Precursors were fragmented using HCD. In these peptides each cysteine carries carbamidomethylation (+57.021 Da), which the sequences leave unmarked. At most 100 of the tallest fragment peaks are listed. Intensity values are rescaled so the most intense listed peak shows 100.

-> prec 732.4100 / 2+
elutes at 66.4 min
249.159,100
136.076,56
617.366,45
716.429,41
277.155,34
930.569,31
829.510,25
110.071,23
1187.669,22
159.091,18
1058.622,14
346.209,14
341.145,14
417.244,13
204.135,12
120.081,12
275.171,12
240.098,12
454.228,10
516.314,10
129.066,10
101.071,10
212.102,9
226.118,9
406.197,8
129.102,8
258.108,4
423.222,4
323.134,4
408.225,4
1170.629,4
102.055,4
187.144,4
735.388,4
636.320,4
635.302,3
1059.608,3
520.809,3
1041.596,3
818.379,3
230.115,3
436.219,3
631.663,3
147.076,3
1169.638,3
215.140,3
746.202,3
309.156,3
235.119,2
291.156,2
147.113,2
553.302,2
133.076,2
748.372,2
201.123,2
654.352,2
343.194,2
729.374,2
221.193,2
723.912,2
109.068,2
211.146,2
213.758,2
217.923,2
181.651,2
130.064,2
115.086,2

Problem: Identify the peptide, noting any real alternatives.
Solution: YIEQTLVTVAAAGK
Confidence: 99%

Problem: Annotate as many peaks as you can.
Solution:
* 147.113 = y1+
* 204.135 = y2+
* 275.171 = y3+
* 346.209 = y4+
* 417.244 = y5+
* 516.314 = y6+
* 617.366 = y7+
* 716.429 = y8+
* 829.510 = y9+
* 930.569 = y10+
* 1058.622 = y11+
* 1187.669 = y12+
* 277.155 = b2+
* 406.197 = b3+
* 635.302 = b5+
* 129.102 = y1-H2O+
* 1041.596 = y11-NH3+
* 520.809 = y11-H2O++
* 1170.629 = y12-NH3+
* 249.159 = a2+
* 129.066 = int AG
* 187.144 = int TL-CO
* 201.123 = int VT
* 212.102 = int QT-H2O
* 215.140 = int TL
* 230.115 = int QT
* 240.098 = int EQ-H2O
* 258.108 = int EQ
* 101.071 = Q immonium
* 102.055 = E immonium
* 136.076 = Y immonium

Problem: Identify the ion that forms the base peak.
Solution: mz=249.159; ion=a2+; description=the first 2 residues (YI), charge 1+, minus CO

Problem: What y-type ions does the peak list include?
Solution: y1, y2, y3, y4, y5, y6, y7, y8, y9, y10, y11 and y12.

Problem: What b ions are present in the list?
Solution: b2, b3 and b5.